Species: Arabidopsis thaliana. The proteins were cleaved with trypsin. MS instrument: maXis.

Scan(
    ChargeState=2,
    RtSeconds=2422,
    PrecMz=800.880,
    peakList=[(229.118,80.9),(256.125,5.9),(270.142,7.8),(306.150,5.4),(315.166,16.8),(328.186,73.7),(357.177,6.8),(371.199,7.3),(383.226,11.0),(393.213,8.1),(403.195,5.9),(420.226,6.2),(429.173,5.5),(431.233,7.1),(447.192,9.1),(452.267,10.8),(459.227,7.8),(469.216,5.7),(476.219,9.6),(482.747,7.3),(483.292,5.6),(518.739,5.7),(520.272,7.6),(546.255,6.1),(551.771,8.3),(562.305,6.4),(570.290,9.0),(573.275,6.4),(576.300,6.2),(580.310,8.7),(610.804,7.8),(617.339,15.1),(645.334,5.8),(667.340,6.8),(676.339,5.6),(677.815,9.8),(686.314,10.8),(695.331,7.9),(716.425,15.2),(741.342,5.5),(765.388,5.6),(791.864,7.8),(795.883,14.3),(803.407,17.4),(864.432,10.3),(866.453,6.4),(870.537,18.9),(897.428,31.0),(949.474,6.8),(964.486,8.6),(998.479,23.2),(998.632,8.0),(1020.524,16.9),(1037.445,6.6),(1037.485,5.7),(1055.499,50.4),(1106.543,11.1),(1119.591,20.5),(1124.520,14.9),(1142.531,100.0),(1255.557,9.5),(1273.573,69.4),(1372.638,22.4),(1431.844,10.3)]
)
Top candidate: VEVMSGTTTDEYLR, probability 0.99
Modified residues: none
Molecular formula: C67H109N17O26S
Backbone bonds with an ion: 8 of 13
Assignments: 229.118 (b2), 328.186 (b3), 431.233 (a4), 447.192 (EVMS internal), 459.227 (b4), 546.255 (b5), 580.310 (y4), 677.815 (y12-18^2+), 686.314 (b7-18), 695.331 (y5), 791.864 (precursor-18^2+), 897.428 (y7), 998.479 (y8), 1037.485 (y9-18), 1055.499 (y9), 1124.520 (y10-18), 1142.531 (y10), 1255.557 (y11-18), 1273.573 (y11), 1372.638 (y12)